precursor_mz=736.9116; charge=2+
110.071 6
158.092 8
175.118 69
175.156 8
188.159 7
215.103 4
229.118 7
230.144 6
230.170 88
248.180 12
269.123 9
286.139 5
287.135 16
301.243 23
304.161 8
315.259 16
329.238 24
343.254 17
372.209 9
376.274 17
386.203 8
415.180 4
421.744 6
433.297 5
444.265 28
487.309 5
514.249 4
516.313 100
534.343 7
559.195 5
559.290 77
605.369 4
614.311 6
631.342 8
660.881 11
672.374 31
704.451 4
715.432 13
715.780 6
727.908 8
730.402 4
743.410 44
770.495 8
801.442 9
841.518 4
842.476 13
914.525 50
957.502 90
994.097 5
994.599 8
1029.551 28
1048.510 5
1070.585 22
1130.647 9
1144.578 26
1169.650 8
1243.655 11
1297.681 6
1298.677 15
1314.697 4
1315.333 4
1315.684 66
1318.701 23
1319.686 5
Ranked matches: {"(+229.16)-LELQEDIVER": "secure"}
Elemental formula: C61[13C]4H110N15[15N]O22
Calculated monoisotopic mass: 1471.8085 Da
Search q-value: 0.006
Precursor neutral mass: 1471.809 Da
Assigned peaks:
y1 175.118
y2 304.161
y4 516.313
y5 631.342
b1 343.254
b5 842.476
b6 957.502
b7 1070.585
b8 1169.650
y1-NH3 158.092
y2-NH3 287.135
y3-NH3 386.203
y5-NH3 614.311
a1 315.259
parent-H2O 2+ 727.908
tag ion 230.170

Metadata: The study covers Homo sapiens and Mus musculus. Recorded for this sample: method: TMT isobaric labelling, high pH reversed-phase fractionation, nanoLC-MS/MS DDA; fraction: fraction 7. For digestion, trypsin was used. Dissociation method: HCD.